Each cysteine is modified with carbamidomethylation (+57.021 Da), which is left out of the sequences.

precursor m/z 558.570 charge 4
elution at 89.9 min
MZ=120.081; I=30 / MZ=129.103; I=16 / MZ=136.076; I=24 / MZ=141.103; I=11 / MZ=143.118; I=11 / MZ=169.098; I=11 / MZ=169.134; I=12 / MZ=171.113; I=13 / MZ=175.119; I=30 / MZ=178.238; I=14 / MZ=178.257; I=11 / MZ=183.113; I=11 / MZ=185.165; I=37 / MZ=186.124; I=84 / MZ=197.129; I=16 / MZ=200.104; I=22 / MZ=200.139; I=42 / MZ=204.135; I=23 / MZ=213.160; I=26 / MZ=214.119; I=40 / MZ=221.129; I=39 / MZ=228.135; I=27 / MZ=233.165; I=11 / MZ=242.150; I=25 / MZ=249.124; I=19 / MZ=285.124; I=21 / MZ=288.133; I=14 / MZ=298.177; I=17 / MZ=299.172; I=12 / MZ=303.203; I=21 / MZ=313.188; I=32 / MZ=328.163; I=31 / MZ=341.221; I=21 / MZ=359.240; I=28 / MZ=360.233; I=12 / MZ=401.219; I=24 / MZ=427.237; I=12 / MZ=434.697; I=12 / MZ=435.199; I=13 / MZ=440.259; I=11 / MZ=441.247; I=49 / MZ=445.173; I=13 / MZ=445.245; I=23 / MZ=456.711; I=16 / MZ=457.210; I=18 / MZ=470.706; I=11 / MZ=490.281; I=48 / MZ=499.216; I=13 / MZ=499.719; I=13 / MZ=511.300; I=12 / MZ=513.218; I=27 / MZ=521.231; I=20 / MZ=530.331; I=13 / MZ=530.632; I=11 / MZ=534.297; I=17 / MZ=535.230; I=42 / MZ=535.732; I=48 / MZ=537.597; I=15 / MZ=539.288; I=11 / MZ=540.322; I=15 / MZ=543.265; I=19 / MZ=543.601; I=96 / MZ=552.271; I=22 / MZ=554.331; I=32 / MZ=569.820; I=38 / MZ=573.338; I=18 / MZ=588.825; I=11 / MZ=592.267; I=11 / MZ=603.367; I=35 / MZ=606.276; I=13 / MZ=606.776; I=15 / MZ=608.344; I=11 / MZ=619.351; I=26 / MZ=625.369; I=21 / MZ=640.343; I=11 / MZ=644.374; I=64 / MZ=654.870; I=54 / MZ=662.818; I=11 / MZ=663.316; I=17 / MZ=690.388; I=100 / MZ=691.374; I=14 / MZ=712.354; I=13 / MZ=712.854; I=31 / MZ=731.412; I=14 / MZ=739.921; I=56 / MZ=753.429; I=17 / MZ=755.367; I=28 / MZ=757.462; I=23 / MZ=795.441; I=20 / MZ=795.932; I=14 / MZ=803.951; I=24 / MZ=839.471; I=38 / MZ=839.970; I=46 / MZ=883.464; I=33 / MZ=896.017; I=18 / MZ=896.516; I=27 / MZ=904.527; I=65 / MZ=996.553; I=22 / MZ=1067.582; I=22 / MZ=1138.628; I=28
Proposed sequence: NVNLLAQVAAVAALKDEAHVGK - 0.99
Molecular formula: C98H167N29O30
Calculated monoisotopic mass: 2230.2434 Da
Share of listed intensity explained: 43%
Backbone bonds with an ion: 19 of 21
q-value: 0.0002
Precursor neutral mass: 2230.251 Da
Termini: one end was not made by the enzyme
Fragment annotation:
y1-H2O: 129.103
a2: 186.124
y2: 204.135
b2: 214.119
internal-VAA: 242.150
internal-AQV: 299.172
y3: 303.203
internal-LAQ: 313.188
b3: 328.163
internal-NLL: 341.221
y4: 440.259
b4: 441.247
y5: 511.300
y10²⁺: 534.297
b5: 554.331
y11²⁺: 569.820
b6-NH3: 608.344
y12²⁺: 619.351
b6: 625.369
y6: 640.343
y13²⁺: 654.870
y14²⁺: 690.388
y15-NH3²⁺: 731.412
y15²⁺: 739.921
b7: 753.429
y7: 755.367
y16-NH3²⁺: 795.441
y16²⁺: 803.951
y17²⁺: 839.471
y17²⁺+i: 839.970
y8: 883.464
y18²⁺: 896.017
y18²⁺+i: 896.516
y9: 996.553
y10: 1067.582
y11: 1138.628

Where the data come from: The sample is from Moorella thermoacetica ATCC 39073. Sample conditions: strain: ATCC 39073. The protease used was trypsin. Instrument: Orbitrap Fusion Lumos (fragmentation by HCD).